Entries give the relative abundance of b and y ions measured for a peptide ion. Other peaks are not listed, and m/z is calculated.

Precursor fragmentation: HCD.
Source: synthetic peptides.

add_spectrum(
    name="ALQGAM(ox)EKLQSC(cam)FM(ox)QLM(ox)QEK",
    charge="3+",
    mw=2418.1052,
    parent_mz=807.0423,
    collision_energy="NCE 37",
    msms=[(551.249, 100, "y4"), (185.128, 95, "b2"), (664.333, 57, "y5"), (147.113, 54, "y1"), (792.392, 49, "y6"), (404.214, 43, "y3"), (958.503, 43, "b9"), (276.155, 37, "y2"), (313.187, 33, "b3"), (1333.624, 33, "b12"), (939.427, 32, "y7"), (1086.496, 25, "y8"), (370.208, 10, "b4"), (667.316, 7, "b12²⁺"), (845.419, 7, "b8"), (1246.526, 7, "y9")]
)

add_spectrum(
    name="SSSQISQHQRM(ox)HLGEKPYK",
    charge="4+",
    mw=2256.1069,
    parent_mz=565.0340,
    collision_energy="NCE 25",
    msms=[(695.022, 100, "y17³⁺"), (623.325, 26, "y15³⁺"), (585.630, 23, "y14³⁺"), (666.011, 22, "y16³⁺"), (175.071, 21, "b2"), (724.032, 21, "y18³⁺"), (721.388, 5, "y6"), (147.113, 3, "y1"), (390.162, 3, "b4"), (417.740, 3, "y7²⁺"), (503.246, 3, "b5"), (704.341, 3, "b18³⁺"), (712.328, 3, "b12²⁺"), (770.396, 3, "y12²⁺"), (877.941, 3, "y14²⁺"), (407.229, 1, "y3"), (556.619, 1, "y13³⁺"), (934.483, 1, "y15²⁺")]
)

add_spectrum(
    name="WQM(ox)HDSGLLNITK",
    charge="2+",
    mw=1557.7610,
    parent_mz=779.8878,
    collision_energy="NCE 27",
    msms=[(622.819, 100, "y11²⁺"), (248.160, 90, "y2"), (1097.595, 77, "y10"), (1244.630, 61, "y11"), (315.145, 59, "b2"), (845.509, 48, "y8"), (960.536, 46, "y9"), (599.769, 45, "b10²⁺"), (1084.488, 39, "b9"), (1311.615, 32, "b11"), (475.287, 31, "y4"), (1198.531, 31, "b10"), (714.266, 29, "b5"), (147.113, 26, "y1"), (462.181, 26, "b3"), (361.245, 24, "y3"), (706.835, 23, "b12²⁺"), (656.311, 19, "b11²⁺"), (971.404, 18, "b8"), (588.372, 17, "y5"), (686.848, 10, "y12²⁺"), (599.240, 9, "b4"), (542.748, 7, "b9²⁺")]
)